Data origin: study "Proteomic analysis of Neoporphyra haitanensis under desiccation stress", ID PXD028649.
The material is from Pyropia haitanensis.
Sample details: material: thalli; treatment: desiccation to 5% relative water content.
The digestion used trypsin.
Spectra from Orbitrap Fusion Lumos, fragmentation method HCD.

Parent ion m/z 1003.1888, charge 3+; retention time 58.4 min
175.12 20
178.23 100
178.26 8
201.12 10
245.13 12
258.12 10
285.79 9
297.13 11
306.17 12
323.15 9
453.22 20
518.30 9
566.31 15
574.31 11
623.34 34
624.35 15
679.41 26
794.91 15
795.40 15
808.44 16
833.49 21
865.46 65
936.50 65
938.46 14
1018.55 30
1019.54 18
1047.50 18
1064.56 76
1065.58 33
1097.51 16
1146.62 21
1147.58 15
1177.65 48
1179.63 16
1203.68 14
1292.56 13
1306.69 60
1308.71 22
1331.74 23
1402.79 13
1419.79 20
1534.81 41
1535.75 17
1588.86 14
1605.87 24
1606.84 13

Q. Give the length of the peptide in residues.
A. Peptide length = 28 residues.

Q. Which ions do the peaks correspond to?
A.
m/z 175.12: y1 +R
m/z 306.17: y2 +M
m/z 566.31: y4 +LF
m/z 679.41: y5 +I
m/z 808.44: y6 +E
m/z 865.46: y7 +G
m/z 936.50: y8 +A
m/z 1064.56: y9 +Q
m/z 1177.65: y10 +I
m/z 1306.69: y11 +E
m/z 1419.79: y12 +I
m/z 1534.81: y13 +D
m/z 1605.87: y14 +A
m/z 245.13: b2 +IM
m/z 623.34: b5 +IHQ
m/z 1018.55: b10
m/z 1146.62: b11 +Q
m/z 794.91: b16(2+)

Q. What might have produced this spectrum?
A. IMIHQPLGGAQGQAADIEIQAGEILFMR
Confidence: 0.99

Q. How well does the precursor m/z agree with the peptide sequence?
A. Taking 1003.1879 as the calculated m/z, the error equals +0.9 ppm.

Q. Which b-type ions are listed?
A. b2, b5, b10, b11 and b16.